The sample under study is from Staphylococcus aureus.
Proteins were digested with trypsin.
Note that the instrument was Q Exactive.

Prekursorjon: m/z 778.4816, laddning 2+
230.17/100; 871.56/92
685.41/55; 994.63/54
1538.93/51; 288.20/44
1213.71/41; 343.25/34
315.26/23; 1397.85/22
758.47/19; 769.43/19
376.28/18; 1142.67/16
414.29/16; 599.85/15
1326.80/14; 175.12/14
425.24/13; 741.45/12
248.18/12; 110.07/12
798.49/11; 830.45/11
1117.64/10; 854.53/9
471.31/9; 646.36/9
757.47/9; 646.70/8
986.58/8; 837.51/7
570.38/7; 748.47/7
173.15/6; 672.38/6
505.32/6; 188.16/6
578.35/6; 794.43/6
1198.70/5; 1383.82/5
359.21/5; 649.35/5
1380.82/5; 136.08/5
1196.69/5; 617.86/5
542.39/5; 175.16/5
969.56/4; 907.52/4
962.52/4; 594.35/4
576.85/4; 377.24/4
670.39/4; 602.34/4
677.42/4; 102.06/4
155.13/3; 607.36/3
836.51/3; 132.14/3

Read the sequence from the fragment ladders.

Precursor at m/z 778.4816 and 2+, hence neutral mass 1554.949 Da.

From a start of water plus a proton (19.018), the y ions read from the C-terminal end:
y1 376.28: +357.26 = K(+229.16)
y2 505.32: +129.04 = E
y4 758.47: +253.15 = a gap (could be P + R, in either order)
y5 871.56: +113.09 = L/I
y6 986.58: +115.02 = D
y 1142.67: +156.09 = a gap (could be R, or G + V, in either order)
y 1213.71: +71.04 = A
Difference between MH+ and the last y ion: 342.25 = L/I with the terminal +229.16

b-ion series, N-terminus onward, starting at 1.007 (a proton):
b1 343.25: +342.24 = L/I with the terminal +229.16
b2 414.29: +71.04 = A
b3 471.31: +57.02 = G
b4 570.38: +99.07 = V
b5 685.41: +115.03 = D
b6 798.49: +113.08 = L/I

Sequence with mass gaps: [TMT6plex]-LAGVDL(253.15 Da)EK[TMT6plex]. Each L may be isoleucine.

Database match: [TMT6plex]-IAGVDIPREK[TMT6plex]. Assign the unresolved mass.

Gap 253.15 -> PR (253.154)
Its calculated mass is 1554.950 Da, and the precursor gives 1554.949.

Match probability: 99%
Identified fragments: 376.28 y1, 505.32 y2, 758.47 y4, 871.56 y5, 986.58 y6, 1142.67 y8, 1213.71 y9, 607.36 y9++, 343.25 b1, 414.29 b2, 471.31 b3, 570.38 b4, 685.41 b5, 798.49 b6, 741.45 y4-NH3, 854.53 y5-NH3, 969.56 y6-NH3, 1196.69 y9-NH3, 315.26 a1, 542.39 a4, 425.24 internal VDIP, 102.06 Imm-E, 230.17 intact tag